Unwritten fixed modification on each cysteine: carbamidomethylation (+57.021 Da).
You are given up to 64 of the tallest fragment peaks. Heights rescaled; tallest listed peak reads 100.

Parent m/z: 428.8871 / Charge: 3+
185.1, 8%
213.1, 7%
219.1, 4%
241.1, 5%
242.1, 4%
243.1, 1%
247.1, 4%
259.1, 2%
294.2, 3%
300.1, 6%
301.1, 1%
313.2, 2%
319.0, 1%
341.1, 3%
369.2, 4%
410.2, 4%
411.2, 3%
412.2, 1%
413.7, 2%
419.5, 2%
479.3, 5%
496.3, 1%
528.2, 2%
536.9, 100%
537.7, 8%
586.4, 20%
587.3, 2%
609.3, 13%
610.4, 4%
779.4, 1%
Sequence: IVDGSKFDEFK - firm, 99%
Calculated mass: 1283.6398 Da
Precursor error: -0.2 ppm
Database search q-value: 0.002
Observed mass: 1283.639 Da
Peak identities:
185.1, 8% = a(2)
213.1, 7% = b(2)
219.1, 4% = ?
241.1, 5% = ?
242.1, 4% = ?
243.1, 1% = ?
247.1, 4% = ?
259.1, 2% = ?
294.2, 3% = y(2)
300.1, 6% = a(3)
301.1, 1% = ?
313.2, 2% = ?
319.0, 1% = ?
341.1, 3% = ?
369.2, 4% = ?
410.2, 4% = ?
411.2, 3% = ?
412.2, 1% = ?
413.7, 2% = ?
419.5, 2% = ?
479.3, 5% = y(8)++
496.3, 1% = ?
528.2, 2% = ?
536.9, 100% = y(9)++
537.7, 8% = ?
586.4, 20% = y(10)++
587.3, 2% = ?
609.3, 13% = ?
610.4, 4% = ?
779.4, 1% = ?

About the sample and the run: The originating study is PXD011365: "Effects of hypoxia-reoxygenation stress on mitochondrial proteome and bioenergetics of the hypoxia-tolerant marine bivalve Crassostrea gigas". The sample is from Magallana gigas. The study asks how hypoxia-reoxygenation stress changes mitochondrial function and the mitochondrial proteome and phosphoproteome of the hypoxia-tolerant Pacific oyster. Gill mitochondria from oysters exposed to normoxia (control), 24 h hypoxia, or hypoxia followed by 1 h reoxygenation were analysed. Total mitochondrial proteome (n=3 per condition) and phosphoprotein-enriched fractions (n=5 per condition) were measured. Sample details: material: gill mitochondria; extract: phosphoprotein-enriched mitochondrial proteins. enzyme=trypsin. Method used for fragmentation: CID. The fragment scans are low resolution (about ±0.5 m/z).